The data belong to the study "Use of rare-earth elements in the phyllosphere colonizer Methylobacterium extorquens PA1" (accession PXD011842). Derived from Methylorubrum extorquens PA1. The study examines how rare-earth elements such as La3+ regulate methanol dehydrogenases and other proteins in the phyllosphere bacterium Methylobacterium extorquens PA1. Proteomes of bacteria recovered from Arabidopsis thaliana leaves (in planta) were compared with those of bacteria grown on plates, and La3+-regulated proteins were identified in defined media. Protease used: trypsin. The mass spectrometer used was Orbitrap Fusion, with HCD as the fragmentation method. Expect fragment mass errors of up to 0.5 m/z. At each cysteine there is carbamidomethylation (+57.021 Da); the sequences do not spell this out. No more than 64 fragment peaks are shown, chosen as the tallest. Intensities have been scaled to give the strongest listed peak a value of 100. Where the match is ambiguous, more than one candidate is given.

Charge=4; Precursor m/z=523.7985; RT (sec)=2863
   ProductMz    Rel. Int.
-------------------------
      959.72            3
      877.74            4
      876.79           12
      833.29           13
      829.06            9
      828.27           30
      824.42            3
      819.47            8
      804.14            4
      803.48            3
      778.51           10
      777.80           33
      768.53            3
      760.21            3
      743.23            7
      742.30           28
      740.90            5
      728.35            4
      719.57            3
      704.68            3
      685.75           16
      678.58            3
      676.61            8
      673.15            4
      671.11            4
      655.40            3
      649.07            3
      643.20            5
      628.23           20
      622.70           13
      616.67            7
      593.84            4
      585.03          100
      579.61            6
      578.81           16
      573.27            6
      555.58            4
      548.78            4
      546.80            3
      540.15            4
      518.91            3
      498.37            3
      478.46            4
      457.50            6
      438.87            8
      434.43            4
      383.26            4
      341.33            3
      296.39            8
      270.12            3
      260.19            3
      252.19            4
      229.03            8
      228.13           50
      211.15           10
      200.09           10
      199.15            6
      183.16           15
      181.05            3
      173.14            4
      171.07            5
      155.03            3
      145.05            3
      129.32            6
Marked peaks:
200.09,a2
211.15,b2-17
228.13,b2
260.19,y2
341.33,b3
548.78,y9(2+)
578.81,y16-18(3+)
622.70,y17(3+) or b12-18(2+)
628.23,y11(2+)
685.75,y12(2+)
742.30,y13(2+)
777.80,y14(2+)
828.27,y15(2+)
876.79,y16(2+)
959.72,y8
First choice: LNLPTALDSAHQSKLDKLK
Certainty: 0.99
Other contenders: -
Precursor error: -1.9 ppm
Share of listed intensity explained: 42%
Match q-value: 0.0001
Protein: DUF305 domain-containing protein (BK022_13360, A0A1S1P4R1)
Protein's organism: Methylorubrum extorquens
Order not fixed by the main ion series: L1-N2, S9-A10, Q12-K17, L18-K19